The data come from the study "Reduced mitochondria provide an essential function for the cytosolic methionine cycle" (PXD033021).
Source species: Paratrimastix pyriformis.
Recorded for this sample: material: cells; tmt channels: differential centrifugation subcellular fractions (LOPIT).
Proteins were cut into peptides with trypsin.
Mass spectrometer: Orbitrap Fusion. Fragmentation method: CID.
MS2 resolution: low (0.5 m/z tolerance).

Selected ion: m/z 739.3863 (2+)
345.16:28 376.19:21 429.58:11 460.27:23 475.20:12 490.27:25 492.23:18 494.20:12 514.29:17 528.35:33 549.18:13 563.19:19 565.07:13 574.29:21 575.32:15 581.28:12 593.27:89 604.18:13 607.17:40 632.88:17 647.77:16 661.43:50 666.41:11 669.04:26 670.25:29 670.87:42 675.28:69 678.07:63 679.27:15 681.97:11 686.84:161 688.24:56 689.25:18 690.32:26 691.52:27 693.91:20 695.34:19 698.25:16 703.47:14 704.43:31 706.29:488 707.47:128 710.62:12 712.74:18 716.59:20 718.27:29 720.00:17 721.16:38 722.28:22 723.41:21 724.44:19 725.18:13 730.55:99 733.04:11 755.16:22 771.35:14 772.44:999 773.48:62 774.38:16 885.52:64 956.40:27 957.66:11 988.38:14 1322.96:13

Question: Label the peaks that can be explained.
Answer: 772.44 = y5; 706.29 = b6; 707.47 = b6 isotope; 730.55 = prec-H2O++; 593.27 = b5; 675.28 = y4; 885.52 = y6; 773.48 = y5 isotope; 688.24 = b6-H2O; 345.16 = b3-NH3; 956.40 = y7; 490.27 = y2; 376.19 = y1; 689.25 = b6-H2O isotope

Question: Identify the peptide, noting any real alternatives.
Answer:
#1 FVDC[+57.0215]AIPANNK[+229.1629] (0.99)